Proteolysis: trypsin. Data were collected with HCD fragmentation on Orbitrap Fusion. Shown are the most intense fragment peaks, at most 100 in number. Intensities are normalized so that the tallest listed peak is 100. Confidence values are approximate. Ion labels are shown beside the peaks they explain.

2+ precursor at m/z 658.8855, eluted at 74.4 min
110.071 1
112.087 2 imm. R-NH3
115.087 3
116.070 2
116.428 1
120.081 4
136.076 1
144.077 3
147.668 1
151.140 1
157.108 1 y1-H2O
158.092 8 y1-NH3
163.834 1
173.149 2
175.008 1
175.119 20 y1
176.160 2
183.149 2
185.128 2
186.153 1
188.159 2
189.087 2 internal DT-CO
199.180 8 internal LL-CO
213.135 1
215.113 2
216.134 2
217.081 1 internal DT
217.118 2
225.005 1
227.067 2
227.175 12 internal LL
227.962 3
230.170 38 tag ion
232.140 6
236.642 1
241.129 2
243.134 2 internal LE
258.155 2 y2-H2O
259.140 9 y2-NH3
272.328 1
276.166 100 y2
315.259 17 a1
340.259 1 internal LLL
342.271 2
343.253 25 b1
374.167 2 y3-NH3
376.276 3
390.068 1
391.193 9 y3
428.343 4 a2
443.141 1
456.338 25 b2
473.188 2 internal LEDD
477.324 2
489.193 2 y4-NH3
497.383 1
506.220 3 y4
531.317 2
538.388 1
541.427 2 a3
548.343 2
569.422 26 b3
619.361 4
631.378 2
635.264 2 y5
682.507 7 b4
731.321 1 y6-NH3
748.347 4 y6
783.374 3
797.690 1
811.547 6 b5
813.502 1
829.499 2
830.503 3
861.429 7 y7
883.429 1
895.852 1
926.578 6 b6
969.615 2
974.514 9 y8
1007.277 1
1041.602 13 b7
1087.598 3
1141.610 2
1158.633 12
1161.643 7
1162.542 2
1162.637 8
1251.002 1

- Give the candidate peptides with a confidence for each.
  (tmt)-LLLLEDDTR, 0.99

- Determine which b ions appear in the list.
  b1, b2, b3, b4, b5, b6 and b7.